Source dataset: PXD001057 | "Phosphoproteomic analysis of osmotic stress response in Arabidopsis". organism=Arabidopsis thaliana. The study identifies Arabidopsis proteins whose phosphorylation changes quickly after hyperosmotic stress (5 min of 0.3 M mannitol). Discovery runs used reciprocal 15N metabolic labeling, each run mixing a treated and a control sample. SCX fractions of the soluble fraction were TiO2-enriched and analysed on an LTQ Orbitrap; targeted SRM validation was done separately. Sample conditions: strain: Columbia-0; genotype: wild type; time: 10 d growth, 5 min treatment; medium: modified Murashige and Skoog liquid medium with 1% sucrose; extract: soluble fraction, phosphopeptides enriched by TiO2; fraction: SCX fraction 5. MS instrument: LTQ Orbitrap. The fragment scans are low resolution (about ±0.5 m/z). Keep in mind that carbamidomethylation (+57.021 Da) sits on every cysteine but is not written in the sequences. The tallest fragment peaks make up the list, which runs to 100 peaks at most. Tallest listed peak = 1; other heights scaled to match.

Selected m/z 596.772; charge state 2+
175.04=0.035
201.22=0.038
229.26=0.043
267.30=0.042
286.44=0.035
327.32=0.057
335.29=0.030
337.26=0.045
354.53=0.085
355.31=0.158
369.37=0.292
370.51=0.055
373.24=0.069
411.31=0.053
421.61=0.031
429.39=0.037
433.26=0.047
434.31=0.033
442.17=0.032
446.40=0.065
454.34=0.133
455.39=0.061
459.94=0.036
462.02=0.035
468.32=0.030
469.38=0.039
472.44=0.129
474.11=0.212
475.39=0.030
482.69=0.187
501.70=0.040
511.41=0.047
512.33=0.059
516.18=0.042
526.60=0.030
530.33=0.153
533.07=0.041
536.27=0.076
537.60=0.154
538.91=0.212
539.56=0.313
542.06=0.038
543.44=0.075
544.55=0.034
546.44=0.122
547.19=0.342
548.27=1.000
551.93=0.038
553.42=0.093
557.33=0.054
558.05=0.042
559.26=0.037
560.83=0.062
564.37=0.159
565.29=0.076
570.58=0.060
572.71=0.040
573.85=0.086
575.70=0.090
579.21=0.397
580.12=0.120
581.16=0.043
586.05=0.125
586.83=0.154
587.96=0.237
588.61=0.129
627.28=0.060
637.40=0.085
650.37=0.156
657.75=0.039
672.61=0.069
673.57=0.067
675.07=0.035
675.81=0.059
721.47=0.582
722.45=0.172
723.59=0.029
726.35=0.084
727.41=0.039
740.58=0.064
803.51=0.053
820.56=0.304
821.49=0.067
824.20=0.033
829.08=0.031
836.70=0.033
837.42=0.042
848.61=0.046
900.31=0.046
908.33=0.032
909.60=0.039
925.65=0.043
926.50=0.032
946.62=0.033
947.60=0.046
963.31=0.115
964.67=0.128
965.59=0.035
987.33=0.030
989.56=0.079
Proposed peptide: DLGSVANS(+79.97)PPR
Match probability: 0.99
Chemical formula: C46H78N15O20P; Explained intensity: 41%; Bonds covered: 6 of 10; Observed mass: 1191.529 Da; Order not shown by the fragments: G3-S4, N7-S8, P9-R11
What each peak is:
y3 369.37
y5 650.37
y6 721.47
y7 820.56
y9 964.67
y10^2+ 539.56
b2 229.26
b4 373.24
b5 472.44
b6 543.44
y7-NH3 803.51
y9-H2O 946.62
y9-NH3 947.60
b4-H2O 355.31
a2 201.22
b5-H2O or y8^2+ 454.34
prec-H3PO4^2+ 548.27
prec-H2O^2+ 587.96
y3 isotope 370.51
b6 isotope 544.55
y7 isotope 821.49
y9 isotope 965.59